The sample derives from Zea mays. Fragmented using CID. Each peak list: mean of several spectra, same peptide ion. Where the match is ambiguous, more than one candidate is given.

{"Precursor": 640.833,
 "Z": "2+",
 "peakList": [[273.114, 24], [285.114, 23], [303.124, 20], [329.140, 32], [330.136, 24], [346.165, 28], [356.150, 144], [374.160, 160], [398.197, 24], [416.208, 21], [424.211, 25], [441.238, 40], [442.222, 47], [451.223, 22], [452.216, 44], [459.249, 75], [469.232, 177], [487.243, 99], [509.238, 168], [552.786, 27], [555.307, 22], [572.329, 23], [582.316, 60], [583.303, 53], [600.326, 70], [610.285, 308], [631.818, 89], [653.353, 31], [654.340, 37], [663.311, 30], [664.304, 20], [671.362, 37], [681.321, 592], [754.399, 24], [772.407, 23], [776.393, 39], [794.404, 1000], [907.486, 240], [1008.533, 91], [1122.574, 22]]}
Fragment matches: b3+ 273.114; int(SNT-H2O) 285.114; int(SNT) 303.124; a4+ 346.165; b4-H2O+ 356.150; b4+ 374.160; int(SNTI) 416.208; y4+ 452.216; a5+ 459.249; b5-H2O+ 469.232; b5+ 487.243; y5+ 509.238; y11-H2O++ 552.786; a6+ 572.329; b6-H2O+ 582.316; b6-NH3+ 583.303; b6+ 600.326; y6+ 610.285; precursor-H2O++ 631.818; b7-H2O+ 653.353; b7-NH3+ 654.340; y7-H2O+ 663.311; y7-H2O+ isotope 664.304; b7+ 671.362; y7+ 681.321; b8-H2O+ 754.399; b8+ 772.407; y8-H2O+ 776.393; y8+ 794.404; y9+ 907.486; y10+ 1008.533; y11+ 1122.574
Best match: ASNTILATGGYGR
Certainty: 99%
Next best: nothing close
Mods: none; Explained intensity: 94%; Backbone bonds with an ion: 8 of 12; Order not shown by the fragments: A1-S2, G10-R13